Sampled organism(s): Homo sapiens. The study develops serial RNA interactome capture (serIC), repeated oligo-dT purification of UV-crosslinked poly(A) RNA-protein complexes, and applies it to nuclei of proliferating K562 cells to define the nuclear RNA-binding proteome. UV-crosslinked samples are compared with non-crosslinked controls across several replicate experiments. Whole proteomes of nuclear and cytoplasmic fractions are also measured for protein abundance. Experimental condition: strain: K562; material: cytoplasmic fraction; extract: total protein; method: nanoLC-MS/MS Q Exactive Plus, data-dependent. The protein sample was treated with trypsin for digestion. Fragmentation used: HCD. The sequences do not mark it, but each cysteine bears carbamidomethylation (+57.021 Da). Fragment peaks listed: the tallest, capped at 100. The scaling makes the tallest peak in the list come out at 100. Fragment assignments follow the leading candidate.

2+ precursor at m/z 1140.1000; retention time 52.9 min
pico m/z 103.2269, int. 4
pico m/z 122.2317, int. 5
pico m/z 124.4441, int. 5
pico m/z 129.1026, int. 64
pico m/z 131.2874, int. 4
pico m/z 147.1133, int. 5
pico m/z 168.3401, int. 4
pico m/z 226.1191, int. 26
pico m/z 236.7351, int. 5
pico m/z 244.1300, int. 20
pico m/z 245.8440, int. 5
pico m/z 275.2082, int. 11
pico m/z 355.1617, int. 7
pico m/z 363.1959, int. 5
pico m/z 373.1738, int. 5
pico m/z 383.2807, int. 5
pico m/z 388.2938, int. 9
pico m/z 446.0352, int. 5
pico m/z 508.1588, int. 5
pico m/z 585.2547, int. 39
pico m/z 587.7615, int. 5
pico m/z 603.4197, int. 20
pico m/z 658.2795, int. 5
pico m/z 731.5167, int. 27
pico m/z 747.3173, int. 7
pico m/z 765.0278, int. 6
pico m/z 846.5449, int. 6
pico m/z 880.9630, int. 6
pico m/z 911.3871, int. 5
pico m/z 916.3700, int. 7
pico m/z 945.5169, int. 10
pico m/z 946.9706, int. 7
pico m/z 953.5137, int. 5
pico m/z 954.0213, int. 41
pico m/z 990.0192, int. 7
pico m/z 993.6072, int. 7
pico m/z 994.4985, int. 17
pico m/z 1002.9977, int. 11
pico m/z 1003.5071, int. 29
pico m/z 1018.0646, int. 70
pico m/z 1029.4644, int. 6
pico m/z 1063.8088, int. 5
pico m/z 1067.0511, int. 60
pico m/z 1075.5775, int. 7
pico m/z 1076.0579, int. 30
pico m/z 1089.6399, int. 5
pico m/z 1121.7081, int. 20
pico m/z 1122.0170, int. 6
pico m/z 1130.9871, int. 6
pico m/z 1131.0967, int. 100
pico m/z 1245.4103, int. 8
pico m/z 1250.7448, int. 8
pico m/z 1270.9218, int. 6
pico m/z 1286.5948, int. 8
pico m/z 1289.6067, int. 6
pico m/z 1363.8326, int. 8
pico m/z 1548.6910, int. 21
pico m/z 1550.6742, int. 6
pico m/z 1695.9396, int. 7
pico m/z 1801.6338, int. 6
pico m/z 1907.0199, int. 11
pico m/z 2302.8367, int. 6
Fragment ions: 1131.0967 [precursor-H2O^2+] | 1018.0646 [y17^2+] | 129.1026 [y1-H2O] | 1067.0511 [b18^2+] | 954.0213 [y16^2+] | 585.2547 [b5] | 731.5167 [y6] | 1548.6910 [b13] | 603.4197 [y5] | 244.1300 [int. DK] | 1121.7081 [y9] | 994.4985 [b17-NH3^2+] | 275.2082 [y2] | 1907.0199 [y16] | 1002.9977 [b17^2+] | 945.5169 [y16-NH3^2+] | 388.2938 [y3] | 1250.7448 [y10] | 1363.8326 [y11] | 1286.5948 [b11] | 1075.5775 [y18^2+] | 916.3700 [b8] | 355.1617 [b3-H2O] | 993.6072 [y8] | 846.5449 [y7] | 1029.4644 [b9] | 373.1738 [b3] | 147.1133 [y1]
Proposed peptide: [Acetyl]-SDKPDMAEIEKFDKSKLKK (0.99)
Modified residues: acetylation on the N-terminus | Chemical formula: C100H167N25O33S | Explained intensity: 71% | Protein: Thymosin beta-4 (TMSB4X, P62328) | Residues: 2-20 | Organism: Homo sapiens | Neutral mass: 2278.185 Da